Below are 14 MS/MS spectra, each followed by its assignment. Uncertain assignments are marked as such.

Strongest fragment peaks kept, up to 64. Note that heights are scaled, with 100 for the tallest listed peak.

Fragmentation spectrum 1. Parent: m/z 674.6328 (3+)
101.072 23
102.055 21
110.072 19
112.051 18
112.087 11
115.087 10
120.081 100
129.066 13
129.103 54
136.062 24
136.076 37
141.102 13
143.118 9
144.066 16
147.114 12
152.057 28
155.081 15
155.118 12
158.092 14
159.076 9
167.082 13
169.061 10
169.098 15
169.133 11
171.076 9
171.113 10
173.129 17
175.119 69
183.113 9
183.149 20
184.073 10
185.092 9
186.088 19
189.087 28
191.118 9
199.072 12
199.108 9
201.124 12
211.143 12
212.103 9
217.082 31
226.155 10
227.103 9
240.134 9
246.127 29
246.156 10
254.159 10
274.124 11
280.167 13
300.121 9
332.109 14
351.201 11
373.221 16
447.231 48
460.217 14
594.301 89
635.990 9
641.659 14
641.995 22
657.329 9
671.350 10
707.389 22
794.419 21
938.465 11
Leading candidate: DTPLS[Phospho]ATSETGSSLFSNAR with an M+1 precursor
Confidence: less likely
Lower-ranked matches: DTPLSATSET[Phospho]GSSLFSNAR with an M+1 precursor (less likely); DTPLSATS[Phospho]ETGSSLFSNAR with an M+1 precursor (less likely); DTPLSAT[Phospho]SETGSSLFSNAR with an M+1 precursor (less likely)
Identified fragments, assuming the first: {"imm(F)": 120.081, "y5": 594.301, "y1": 175.119, "y4": 447.231, "b2": 217.082, "a2": 189.087, "y6": 707.389, "y7": 794.419, "imm(E)": 102.055, "y1-NH3": 158.092, "b2-H2O": 199.072, "y9": 938.465, "imm(R-NH3)": 112.087, "y2": 246.156}

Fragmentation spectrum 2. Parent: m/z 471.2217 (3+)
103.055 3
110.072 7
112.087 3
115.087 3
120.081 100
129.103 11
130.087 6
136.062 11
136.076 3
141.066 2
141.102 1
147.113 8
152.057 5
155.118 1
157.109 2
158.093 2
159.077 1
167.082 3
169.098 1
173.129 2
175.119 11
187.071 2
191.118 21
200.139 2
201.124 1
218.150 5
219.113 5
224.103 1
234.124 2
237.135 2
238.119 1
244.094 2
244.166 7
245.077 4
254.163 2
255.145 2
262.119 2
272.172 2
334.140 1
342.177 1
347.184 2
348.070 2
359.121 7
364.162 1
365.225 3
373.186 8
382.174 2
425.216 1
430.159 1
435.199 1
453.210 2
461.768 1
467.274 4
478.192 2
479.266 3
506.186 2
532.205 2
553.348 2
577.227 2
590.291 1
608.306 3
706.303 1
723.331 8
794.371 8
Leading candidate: not identified

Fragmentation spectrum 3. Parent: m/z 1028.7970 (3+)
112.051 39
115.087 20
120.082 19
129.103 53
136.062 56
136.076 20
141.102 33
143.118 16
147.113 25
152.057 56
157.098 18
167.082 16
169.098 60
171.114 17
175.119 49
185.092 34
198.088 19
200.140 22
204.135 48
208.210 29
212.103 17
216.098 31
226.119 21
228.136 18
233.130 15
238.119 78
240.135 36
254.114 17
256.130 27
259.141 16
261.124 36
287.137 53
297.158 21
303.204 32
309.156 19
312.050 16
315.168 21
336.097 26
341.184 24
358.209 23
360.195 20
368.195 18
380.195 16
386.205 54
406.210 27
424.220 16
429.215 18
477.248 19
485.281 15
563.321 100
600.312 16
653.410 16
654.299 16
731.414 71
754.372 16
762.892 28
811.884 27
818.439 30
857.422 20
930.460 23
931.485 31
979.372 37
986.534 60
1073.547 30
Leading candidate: ASGAVVGSGTNS[Phospho]PAPASPAAAES[Phospho]PASPAPYVGK with an M+1 precursor
Confidence: about even
Lower-ranked matches: ASGAVVGSGTNSPAPAS[Phospho]PAAAES[Phospho]PASPAPYVGK with an M+1 precursor (less likely); ASGAVVGSGTNS[Phospho]PAPAS[Phospho]PAAAESPASPAPYVGK with an M+1 precursor (less likely); ASGAVVGS[Phospho]GTNSPAPASPAAAES[Phospho]PASPAPYVGK with an M+1 precursor (less likely)
Identified fragments, assuming the first: {"y5": 563.321, "internal-PAS-H2O": 238.119, "y7": 731.414, "y10": 986.534, "b5": 386.205, "b4": 287.137, "y1-H2O": 129.103, "y2": 204.135, "internal-APA": 240.135, "y3": 303.204, "b3": 216.098, "y8": 818.439, "internal-PAS": 256.130, "internal-S[Phospho]PA": 336.097, "y1": 147.113, "a5": 358.209, "internal-SGAV": 315.168, "internal-PYV": 360.195, "imm(Y)": 136.076, "b3-H2O": 198.088, "internal-GAV": 228.136, "internal-PAPY": 429.215, "b5-H2O": 368.195, "internal-PAPAS": 424.220, "a4": 259.141, "b6": 485.281}

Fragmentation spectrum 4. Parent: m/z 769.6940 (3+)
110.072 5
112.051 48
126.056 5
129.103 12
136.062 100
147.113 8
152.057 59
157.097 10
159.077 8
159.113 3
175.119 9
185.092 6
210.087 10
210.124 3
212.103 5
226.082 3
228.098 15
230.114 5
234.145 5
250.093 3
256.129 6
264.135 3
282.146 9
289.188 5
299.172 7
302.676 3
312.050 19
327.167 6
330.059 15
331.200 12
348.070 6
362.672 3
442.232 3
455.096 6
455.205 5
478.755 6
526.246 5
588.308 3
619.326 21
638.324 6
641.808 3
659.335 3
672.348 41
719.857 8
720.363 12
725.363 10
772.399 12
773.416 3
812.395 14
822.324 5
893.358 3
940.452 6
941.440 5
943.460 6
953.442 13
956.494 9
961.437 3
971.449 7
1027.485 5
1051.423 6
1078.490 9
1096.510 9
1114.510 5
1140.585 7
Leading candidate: ARAESSASAAS[Phospho]PPSPTVAQEPSK with an M+1 precursor
Confidence: less likely
Lower-ranked matches: ARAESS[Phospho]ASAASPPSPTVAQEPSK with an M+1 precursor (less likely); ARAES[Phospho]SASAASPPSPTVAQEPSK with an M+1 precursor (less likely); ARAESSAS[Phospho]AASPPSPTVAQEPSK with an M+1 precursor (less likely)
Identified fragments, assuming the first: {"y12²⁺": 619.326, "y3": 331.200, "y1-H2O": 129.103, "y3-H2O²⁺": 157.097, "y9": 956.494, "y1": 147.113, "y11": 1140.585, "b11-H3PO4": 971.449, "b11-H2O": 1051.423, "y9²⁺": 478.755, "y2": 234.145, "y6": 659.335, "y5": 588.308, "y4-H2O": 442.232}

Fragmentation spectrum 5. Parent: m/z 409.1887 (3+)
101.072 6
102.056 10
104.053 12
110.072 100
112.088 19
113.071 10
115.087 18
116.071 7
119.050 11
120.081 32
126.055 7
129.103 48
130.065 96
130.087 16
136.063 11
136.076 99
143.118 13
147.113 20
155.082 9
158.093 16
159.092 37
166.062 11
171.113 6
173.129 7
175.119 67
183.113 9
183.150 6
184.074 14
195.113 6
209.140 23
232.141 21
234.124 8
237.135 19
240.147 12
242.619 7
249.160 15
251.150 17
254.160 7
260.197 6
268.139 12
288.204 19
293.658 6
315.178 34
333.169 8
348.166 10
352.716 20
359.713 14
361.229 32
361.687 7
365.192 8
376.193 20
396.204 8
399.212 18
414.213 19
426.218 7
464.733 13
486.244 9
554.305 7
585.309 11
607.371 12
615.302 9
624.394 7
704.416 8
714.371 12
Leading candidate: none found

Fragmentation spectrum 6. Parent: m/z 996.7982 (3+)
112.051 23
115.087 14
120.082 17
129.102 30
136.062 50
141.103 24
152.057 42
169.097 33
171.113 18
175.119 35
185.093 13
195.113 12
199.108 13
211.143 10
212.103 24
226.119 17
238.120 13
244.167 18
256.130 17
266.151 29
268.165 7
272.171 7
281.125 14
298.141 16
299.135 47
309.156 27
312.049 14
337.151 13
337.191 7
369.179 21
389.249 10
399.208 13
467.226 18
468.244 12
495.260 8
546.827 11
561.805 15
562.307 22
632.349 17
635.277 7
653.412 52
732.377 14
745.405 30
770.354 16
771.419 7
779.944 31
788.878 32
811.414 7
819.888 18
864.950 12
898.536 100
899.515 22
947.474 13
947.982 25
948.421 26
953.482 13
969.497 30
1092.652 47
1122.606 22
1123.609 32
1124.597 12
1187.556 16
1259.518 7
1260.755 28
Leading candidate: unassigned

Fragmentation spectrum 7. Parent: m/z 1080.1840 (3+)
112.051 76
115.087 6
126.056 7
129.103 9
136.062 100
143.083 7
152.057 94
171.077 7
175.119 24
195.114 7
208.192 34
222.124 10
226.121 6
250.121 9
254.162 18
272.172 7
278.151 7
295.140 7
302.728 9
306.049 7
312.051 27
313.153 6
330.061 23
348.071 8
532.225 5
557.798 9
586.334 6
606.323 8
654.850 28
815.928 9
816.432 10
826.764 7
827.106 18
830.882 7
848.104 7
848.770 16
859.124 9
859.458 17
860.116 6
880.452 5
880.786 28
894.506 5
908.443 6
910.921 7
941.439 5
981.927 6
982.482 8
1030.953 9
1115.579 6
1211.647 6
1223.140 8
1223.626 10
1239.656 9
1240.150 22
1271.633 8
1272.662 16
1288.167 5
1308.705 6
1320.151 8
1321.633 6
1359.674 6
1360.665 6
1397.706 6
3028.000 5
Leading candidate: AASTST[Phospho]PPPQQM[Oxidation]SARPPQPPPPTTAVSASQR with an M+1 precursor
Confidence: about even
Lower-ranked matches: AASTS[Phospho]TPPPQQM[Oxidation]SARPPQPPPPTTAVSASQR with an M+1 precursor (less likely); AAS[Phospho]TSTPPPQQM[Oxidation]SARPPQPPPPTTAVSASQR with an M+1 precursor (less likely); AAST[Phospho]STPPPQQM[Oxidation]SARPPQPPPPTTAVSASQR with an M+1 precursor (less likely)
Identified fragments, assuming the first: {"y13²⁺": 654.850, "y1": 175.119, "y24-CH4SO²⁺ isotope": 1240.150, "y16²⁺ isotope": 816.432, "y4-H2O²⁺": 222.124, "y11²⁺": 557.798, "y24-CH4SO²⁺": 1239.656, "y16²⁺": 815.928, "y23²⁺": 1223.140, "y24²⁺": 1271.633, "y12²⁺": 606.323, "y25²⁺": 1320.151, "b2": 143.083, "b4-H2O": 313.153, "a2": 115.087, "y13": 1308.705, "y12": 1211.647, "y25-CH4SO²⁺": 1288.167}

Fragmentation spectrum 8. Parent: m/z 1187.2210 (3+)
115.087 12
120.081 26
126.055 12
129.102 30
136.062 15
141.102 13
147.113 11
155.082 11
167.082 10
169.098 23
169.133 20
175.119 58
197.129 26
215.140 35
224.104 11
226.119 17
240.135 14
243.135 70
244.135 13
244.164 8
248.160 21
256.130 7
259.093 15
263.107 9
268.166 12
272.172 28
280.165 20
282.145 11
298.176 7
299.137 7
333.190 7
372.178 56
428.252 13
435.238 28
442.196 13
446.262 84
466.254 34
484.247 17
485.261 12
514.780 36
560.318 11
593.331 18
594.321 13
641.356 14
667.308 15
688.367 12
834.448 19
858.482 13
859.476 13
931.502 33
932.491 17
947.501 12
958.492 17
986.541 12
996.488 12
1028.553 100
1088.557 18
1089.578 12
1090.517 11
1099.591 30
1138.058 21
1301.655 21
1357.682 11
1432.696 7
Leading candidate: DKES[Phospho]PQPSPAAPVAPVTADTSMSDAPPPSSKPYR with an M+1 precursor
Confidence: more likely than not
Lower-ranked matches: DKESPQPS[Phospho]PAAPVAPVTADTSMSDAPPPSSKPYR with an M+1 precursor (less likely)
Identified fragments, assuming the first: {"y9": 1028.553, "y1": 175.119, "y9²⁺": 514.780, "y8²⁺": 466.254, "y8": 931.502, "y10": 1099.591, "y3": 435.238, "y12": 1301.655, "internal-PVT-H2O": 280.165, "y7": 834.448, "b2-H2O": 226.119, "b6-H3PO4": 667.308, "internal-PAA": 240.135, "internal-PPPSSK": 594.321, "b4-H3PO4": 442.196, "internal-APV": 268.166, "b11-H3PO4": 1090.517, "internal-PSP": 282.145, "b14-H3PO4": 1357.682, "internal-SPA": 256.130, "y13": 1432.696, "internal-PVT": 298.176}

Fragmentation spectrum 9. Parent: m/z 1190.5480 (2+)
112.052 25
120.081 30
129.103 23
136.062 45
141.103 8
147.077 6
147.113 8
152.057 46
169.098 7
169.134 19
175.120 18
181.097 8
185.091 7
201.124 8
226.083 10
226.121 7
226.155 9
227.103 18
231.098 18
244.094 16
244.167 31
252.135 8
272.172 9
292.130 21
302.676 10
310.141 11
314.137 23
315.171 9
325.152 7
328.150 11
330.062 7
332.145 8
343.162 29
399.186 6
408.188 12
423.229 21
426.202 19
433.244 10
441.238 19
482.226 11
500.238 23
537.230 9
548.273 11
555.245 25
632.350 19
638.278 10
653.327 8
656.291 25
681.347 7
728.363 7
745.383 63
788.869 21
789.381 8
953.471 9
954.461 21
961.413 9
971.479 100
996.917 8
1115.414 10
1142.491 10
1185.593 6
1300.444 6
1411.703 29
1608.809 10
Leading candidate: SSSVTET[Phospho]PVPETIPEPTNGTGAK with an M+1 precursor
Confidence: about even
Lower-ranked matches: S[Phospho]SSVTETPVPETIPEPTNGTGAK with an M+1 precursor (less likely); SSS[Phospho]VTETPVPETIPEPTNGTGAK with an M+1 precursor (less likely)
Identified fragments, assuming the first: {"y10": 971.479, "y8": 745.383, "y14": 1411.703, "b4-H2O": 343.162, "y1-H2O": 129.103, "y10-NH3": 954.461, "b3-H2O": 244.094, "internal-PET-H2O": 310.141, "internal-PET": 328.150, "y5": 433.244, "y10-H2O": 953.471, "y1": 147.113, "y2-NH3": 201.124, "y8-NH3": 728.363, "a2": 147.077}

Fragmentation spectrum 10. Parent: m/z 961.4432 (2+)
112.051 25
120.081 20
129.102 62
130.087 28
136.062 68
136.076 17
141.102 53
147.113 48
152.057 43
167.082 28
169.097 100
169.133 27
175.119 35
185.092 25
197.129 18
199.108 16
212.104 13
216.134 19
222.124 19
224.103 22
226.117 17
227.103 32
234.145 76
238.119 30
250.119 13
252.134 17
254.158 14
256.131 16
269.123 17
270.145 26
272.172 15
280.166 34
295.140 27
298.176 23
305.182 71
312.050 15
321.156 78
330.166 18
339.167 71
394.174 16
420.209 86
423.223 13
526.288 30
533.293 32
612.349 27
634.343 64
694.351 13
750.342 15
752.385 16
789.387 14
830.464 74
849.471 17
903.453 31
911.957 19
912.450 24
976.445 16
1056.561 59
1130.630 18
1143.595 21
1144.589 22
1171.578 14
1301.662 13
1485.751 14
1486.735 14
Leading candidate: PATS[Phospho]PSGTSPEPVTIDASK
Confidence: highly likely
Chemical formula: C78H129N20O34P
Identified fragments: {"b2": 169.097, "y4": 420.209, "y2": 234.145, "y8": 830.464, "y3": 305.182, "b4-H3PO4": 339.167, "y6": 634.343, "y1-H2O": 129.102, "y10": 1056.561, "a2": 141.102, "y1": 147.113, "internal-PVT-H2O": 280.166, "internal-PE": 227.103, "y5": 533.293, "internal-PVTID": 526.288, "y1-NH3": 130.087, "internal-PS-H2O": 167.082, "internal-PV-CO": 169.133, "b3": 270.145, "internal-PS": 185.092, "precursor-H3PO4²⁺": 912.450, "internal-PVT": 298.176, "y11 isotope": 1144.589, "y11": 1143.595, "y2-H2O": 216.134, "internal-PV": 197.129, "internal-TID": 330.166, "b3-H2O": 252.134, "internal-PE-CO": 199.108, "y15": 1485.751, "internal-PEPV": 423.223, "y13": 1301.662}

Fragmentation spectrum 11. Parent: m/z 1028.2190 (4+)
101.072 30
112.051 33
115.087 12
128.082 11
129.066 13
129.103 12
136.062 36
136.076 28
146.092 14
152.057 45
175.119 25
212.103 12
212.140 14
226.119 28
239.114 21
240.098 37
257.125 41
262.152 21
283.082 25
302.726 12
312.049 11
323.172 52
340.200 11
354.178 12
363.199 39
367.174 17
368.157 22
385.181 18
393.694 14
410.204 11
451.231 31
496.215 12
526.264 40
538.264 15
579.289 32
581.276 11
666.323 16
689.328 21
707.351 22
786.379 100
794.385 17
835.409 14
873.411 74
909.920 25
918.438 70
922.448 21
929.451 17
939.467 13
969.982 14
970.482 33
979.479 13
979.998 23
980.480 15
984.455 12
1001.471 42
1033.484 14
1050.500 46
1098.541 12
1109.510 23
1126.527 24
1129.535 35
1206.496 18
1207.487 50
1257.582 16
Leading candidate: QS[Phospho]PTRPNEYAPPQSQQQQQPPQQQQQQSPYYTSR with an M+1 precursor
Confidence: more likely than not
Lower-ranked matches: QSPT[Phospho]RPNEYAPPQSQQQQQPPQQQQQQSPYYTSR with an M+1 precursor (less likely)
Identified fragments, assuming the first: {"y6": 786.379, "y7": 873.411, "y15²⁺": 918.438, "internal-PPQ": 323.172, "b10-NH3": 1207.487, "y8": 1001.471, "internal-QQ": 257.125, "y4": 526.264, "y3": 363.199, "y9": 1129.535, "internal-PPQQQ": 579.289, "internal-QQPP": 451.231, "a1": 101.072, "imm(Y)": 136.076, "internal-PQ": 226.119, "y15-NH3²⁺": 909.920, "y1": 175.119, "b10-H3PO4": 1126.527, "internal-PPQQQQ": 707.351, "y5": 689.328, "y2": 262.152, "b10-H2O": 1206.496, "y6-NH3²⁺": 385.181, "y10": 1257.582, "internal-PPQSQQ": 666.323, "internal-PPQSQ": 538.264, "y6²⁺": 393.694, "internal-PN": 212.103, "internal-QQP": 354.178, "internal-PPQS": 410.204}

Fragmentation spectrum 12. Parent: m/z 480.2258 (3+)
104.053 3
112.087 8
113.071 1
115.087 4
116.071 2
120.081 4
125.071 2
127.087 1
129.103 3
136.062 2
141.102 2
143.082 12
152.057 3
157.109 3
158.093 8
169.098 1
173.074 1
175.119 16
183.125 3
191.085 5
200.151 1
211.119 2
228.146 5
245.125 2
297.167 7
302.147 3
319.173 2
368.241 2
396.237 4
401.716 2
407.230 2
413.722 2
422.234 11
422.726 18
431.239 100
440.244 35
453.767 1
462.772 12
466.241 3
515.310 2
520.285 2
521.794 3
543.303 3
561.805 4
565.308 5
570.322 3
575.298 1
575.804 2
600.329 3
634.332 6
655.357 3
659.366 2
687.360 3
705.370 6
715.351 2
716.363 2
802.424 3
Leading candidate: S[Phospho]MPGLRPQSQTR with an M+1 precursor
Confidence: about even
Identified fragments: {"y1": 175.119, "imm(R-NH3)": 112.087, "y1-NH3": 158.093, "y10-NH3²⁺": 561.805, "y10²⁺": 570.322, "y1-H2O": 157.109, "y9²⁺": 521.794, "imm(M)": 104.053, "y6": 716.363}

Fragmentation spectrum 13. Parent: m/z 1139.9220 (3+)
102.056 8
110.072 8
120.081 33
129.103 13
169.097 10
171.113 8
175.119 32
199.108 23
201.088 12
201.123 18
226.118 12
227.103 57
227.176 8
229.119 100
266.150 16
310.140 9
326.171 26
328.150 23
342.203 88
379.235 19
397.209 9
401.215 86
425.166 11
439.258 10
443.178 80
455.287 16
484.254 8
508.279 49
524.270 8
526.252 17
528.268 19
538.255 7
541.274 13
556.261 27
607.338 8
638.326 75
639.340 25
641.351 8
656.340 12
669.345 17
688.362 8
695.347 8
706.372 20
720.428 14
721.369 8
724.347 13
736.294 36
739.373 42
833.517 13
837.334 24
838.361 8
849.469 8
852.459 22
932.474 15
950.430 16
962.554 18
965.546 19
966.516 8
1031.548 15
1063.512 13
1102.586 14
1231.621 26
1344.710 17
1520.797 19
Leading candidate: VEILPPALEPTPEVAEIPETDILITPGT[Phospho]PER with an M+1 precursor
Confidence: almost certain
Chemical formula: C151H247N34O53P
Identified fragments: {"b2": 229.119, "b3": 342.203, "y3": 401.215, "internal-PETD": 443.178, "y6-H3PO4": 638.326, "internal-EP": 227.103, "internal-PPALE": 508.279, "y7-H3PO4": 739.373, "y6": 736.294, "y1": 175.119, "internal-PETDI": 556.261, "internal-PEV": 326.171, "y7": 837.334, "internal-EPT": 328.150, "internal-PT": 199.108, "y8-H3PO4": 852.459, "internal-LPPA": 379.235, "y14-H3PO4": 1520.797, "y9-H3PO4": 965.546, "b9": 962.554, "a2": 201.123, "internal-PEVAE": 526.252, "internal-PETDIL": 669.345, "y8": 950.430, "internal-PPA": 266.150, "b4": 455.287, "y19-H3PO4²⁺": 1031.548, "b7": 720.428, "b8": 833.517, "y9": 1063.512, "y5-H3PO4": 541.274, "internal-AE": 201.088, "internal-PA": 169.097, "internal-PEVA": 397.209, "internal-EPT-H2O": 310.140, "internal-VA": 171.113, "imm(E)": 102.056, "internal-PTPEV": 524.270, "y4-H3PO4": 484.254, "internal-IL": 227.176}

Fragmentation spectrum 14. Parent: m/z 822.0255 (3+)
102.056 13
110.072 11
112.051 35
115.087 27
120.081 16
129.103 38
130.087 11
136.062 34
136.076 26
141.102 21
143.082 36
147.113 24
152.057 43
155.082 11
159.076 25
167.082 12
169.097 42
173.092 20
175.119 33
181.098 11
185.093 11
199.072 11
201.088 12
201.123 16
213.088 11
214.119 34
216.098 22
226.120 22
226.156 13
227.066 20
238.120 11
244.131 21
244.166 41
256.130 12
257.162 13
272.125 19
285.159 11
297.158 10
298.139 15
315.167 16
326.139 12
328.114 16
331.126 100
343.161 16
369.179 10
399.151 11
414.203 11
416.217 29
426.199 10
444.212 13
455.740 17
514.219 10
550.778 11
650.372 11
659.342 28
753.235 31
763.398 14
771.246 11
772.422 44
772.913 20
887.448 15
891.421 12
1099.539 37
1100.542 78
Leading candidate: AAAAEAATAAITSDS[Phospho]PEGHEEQQK with an M+1 precursor
Confidence: about even
Lower-ranked matches: AAAAEAATAAITS[Phospho]DSPEGHEEQQK with an M+1 precursor (less likely)
Identified fragments, assuming the first: {"b13": 1100.542, "y1-H2O": 129.103, "b2": 143.082, "b3": 214.119, "a2": 115.087, "y1": 147.113, "imm(E)": 102.056, "y2-H2O": 257.162, "imm(H)": 110.072, "b5": 414.203, "b4": 285.159, "y1-NH3": 130.087}

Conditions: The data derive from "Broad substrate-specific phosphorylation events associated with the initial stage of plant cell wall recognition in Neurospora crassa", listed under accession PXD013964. The material is from Neurospora crassa. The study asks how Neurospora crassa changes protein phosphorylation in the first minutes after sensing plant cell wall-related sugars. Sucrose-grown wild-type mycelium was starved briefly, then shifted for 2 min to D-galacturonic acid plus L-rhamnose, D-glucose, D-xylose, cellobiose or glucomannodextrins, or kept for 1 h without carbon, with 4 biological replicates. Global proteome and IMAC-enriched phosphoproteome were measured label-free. Digestion of the proteins employed trypsin. Acquired on Q Exactive.